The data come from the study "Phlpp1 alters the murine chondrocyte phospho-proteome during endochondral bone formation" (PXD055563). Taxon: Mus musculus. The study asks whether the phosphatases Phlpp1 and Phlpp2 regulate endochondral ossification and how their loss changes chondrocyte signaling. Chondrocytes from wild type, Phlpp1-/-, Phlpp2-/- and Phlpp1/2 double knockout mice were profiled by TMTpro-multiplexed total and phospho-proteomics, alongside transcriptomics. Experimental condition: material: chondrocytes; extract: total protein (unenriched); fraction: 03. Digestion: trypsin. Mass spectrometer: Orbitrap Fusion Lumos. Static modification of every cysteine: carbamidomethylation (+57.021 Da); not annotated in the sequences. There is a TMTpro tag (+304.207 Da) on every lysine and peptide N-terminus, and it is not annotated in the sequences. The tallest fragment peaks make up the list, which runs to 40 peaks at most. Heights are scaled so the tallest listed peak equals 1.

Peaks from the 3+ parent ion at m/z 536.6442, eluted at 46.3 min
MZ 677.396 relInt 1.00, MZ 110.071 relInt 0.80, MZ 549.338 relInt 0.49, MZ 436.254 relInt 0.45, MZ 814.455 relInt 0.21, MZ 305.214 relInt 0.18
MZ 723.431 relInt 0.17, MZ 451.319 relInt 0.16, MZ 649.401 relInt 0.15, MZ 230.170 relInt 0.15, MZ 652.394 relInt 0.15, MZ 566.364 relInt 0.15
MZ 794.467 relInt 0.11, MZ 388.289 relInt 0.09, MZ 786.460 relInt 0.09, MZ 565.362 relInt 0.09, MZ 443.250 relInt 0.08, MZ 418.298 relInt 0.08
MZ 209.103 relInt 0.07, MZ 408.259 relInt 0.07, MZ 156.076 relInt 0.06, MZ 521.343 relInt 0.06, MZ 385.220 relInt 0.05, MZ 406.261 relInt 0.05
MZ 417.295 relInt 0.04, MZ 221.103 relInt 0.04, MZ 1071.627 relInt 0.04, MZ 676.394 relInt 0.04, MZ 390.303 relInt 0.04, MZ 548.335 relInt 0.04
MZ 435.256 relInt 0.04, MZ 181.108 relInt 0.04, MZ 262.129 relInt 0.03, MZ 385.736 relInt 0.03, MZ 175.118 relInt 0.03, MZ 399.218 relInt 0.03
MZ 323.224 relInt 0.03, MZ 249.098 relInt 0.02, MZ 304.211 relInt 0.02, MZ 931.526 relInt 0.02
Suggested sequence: MLQHAASNK
Certainty: confident
Mods: only the fixed ones
Calculated monoisotopic mass: 1606.9110 Da
Precursor mass error: -0.2 ppm
Bonds covered: 8 of 8
Protein match: Ras GTPase-activating-like protein IQGAP1 (Iqgap1, Q9JKF1)
Location: 1231-1239
Neutral mass: 1606.911 Da
Assignments:
677.396 b3
110.071 H immonium
549.338 b2
436.254 b1
814.455 b4
305.214 intact tag
723.431 y4
451.319 y1
649.401 a3
652.394 y3
794.467 y5
786.460 a4
565.362 y2
443.250 b5++
209.103 internal-HA
408.259 a1
521.343 a2
548.335 y2-NH3
181.108 internal-HA-CO
399.218 b4-NH3++
931.526 y6